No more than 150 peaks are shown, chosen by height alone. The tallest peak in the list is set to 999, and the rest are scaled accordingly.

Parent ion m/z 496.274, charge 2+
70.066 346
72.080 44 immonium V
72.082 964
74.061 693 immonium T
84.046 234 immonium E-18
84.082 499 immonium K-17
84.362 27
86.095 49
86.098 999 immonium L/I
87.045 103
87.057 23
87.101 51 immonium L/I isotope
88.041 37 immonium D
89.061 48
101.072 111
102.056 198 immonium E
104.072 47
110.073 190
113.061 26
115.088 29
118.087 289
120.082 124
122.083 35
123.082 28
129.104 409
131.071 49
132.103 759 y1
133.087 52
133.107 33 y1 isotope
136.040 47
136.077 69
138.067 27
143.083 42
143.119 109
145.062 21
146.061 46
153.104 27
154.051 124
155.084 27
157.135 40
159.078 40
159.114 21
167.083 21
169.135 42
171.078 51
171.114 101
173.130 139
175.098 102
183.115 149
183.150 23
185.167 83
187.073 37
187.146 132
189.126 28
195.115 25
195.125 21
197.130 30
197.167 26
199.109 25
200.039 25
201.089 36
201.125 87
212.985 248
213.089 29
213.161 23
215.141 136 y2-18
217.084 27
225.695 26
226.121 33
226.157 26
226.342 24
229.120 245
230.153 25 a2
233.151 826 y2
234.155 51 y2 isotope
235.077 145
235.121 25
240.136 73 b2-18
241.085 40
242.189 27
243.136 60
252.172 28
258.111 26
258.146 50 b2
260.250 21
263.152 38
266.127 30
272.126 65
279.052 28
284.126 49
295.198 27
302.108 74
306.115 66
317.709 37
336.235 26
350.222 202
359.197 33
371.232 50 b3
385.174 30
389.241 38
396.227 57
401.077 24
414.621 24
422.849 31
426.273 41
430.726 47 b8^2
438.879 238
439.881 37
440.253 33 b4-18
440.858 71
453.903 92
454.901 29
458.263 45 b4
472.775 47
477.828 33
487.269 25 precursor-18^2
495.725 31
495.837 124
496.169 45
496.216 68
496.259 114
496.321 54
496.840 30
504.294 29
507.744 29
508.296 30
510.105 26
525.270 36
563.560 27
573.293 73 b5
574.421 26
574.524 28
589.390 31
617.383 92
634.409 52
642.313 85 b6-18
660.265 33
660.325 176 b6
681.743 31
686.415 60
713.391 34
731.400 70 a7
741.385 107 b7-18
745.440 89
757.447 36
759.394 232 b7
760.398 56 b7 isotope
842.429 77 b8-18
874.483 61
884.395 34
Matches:
- KELSDSVTL (99%)
PTMs: none | Matched intensity: 40% | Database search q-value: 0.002 | Taxon: Homo sapiens | Residues the ladder does not order: K1-E2

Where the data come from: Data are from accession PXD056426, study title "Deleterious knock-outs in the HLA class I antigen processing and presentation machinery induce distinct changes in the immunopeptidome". In terms of species, the sample is from Homo sapiens. Conditions of this sample: strain: HAP1; material: cultured cells; extract: HLA class I immunopeptides (W6/32 immunoprecipitation). A protease was not used on the sample before the peptides were measured. Precursors were fragmented using HCD; instrument: Q Exactive HF.